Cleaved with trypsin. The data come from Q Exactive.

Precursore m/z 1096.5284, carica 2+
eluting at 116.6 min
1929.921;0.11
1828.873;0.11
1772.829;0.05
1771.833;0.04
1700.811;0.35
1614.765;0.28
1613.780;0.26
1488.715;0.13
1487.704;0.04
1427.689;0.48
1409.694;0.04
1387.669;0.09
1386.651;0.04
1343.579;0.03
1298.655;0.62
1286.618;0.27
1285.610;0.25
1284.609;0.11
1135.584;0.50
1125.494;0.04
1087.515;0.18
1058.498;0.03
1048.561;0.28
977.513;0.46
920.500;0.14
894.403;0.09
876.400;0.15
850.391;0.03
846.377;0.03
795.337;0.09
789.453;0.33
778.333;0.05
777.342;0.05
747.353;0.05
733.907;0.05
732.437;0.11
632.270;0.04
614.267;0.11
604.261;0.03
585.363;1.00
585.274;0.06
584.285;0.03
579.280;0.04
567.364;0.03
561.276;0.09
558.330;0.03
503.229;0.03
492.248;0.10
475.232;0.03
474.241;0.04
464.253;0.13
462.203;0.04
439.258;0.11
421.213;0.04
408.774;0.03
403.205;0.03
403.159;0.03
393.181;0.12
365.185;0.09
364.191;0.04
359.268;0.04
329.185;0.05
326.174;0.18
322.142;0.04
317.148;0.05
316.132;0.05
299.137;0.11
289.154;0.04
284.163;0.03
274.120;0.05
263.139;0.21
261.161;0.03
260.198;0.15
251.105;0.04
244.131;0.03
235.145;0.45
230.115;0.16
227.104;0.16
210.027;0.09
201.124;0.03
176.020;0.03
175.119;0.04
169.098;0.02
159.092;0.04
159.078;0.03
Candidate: YVTGASWEYSAGMGFPEVIK
Chance of being right: 90%
Lower-ranked matches: none close
Molecular formula: C102H146N22O30S
Error: +5.8 ppm
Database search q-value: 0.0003
Precursor neutral mass: 2191.042 Da
Residues whose order the peaks leave open: Y1-V2, P16-E17, I19-K20
Peaks accounted for: y(2) = 260.198; y(3) = 359.268; y(5) = 585.363; y(6) = 732.437; y(7) = 789.453; y(8) = 920.500; y(9) = 977.513; y(10) = 1048.561; y(11) = 1135.584; y(12) = 1298.655; y(13) = 1427.689; y(14) = 1613.780; y(15) = 1700.811; y(16) = 1771.833; y(17) = 1828.873; y(18) = 1929.921; b(2) = 263.139; b(3) = 364.191; b(4) = 421.213; b(5) = 492.248; b(6) = 579.280; b(8) = 894.403; y(5)-H2O = 567.364; y(13)-H2O = 1409.694; b(4)-H2O = 403.205; b(5)-H2O = 474.241; b(6)-H2O = 561.276; b(7)-H2O = 747.353; b(8)-H2O = 876.400; a(2) = 235.145; a(5) = 464.253; parent-H2O(2+) = 1087.515; int(TG) = 159.078; int(VT) = 201.124; int(PE) = 227.104; int(TGA) = 230.115; int(YS) = 251.105; int(SW) = 274.120; int(WE) = 316.132; int(TGAS) = 317.148; int(YSA) = 322.142; int(PEV) = 326.174; int(VTGA) = 329.185; int(PEVI) = 439.258; immonium W = 159.092; y(16)+i = 1772.829